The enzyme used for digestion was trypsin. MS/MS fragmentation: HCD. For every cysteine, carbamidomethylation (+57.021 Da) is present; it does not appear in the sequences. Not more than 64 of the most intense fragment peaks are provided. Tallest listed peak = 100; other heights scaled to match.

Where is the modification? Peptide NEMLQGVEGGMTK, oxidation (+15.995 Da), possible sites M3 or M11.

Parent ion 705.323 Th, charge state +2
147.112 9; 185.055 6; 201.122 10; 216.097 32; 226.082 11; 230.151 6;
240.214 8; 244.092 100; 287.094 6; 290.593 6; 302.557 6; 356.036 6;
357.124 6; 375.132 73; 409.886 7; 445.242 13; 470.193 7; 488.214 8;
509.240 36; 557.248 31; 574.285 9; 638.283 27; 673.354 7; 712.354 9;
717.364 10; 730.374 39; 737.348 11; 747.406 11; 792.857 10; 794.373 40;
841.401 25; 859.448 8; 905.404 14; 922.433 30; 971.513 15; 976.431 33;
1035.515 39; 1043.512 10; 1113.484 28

With the modification at M11, the peptide reads NEMLQGVEGGM[Oxidation]TK. The ions b3 at 375.132, y8 at 794.373 and y10 at 1035.515 fit M11 and not M3.

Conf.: 99%
Fragment matches:
147.112: y1
216.097: a2
226.082: b2-H2O
230.151: y2-H2O
244.092: b2
357.124: b3-H2O
375.132: b3
445.242: y5-CH4SO
488.214: b4
509.240: y5
574.285: y6-CH4SO
638.283: y6
673.354: y7-CH4SO
730.374: y8-CH4SO
737.348: y7
794.373: y8
905.404: y9-NH3
922.433: y9
971.513: y10-CH4SO
1035.515: y10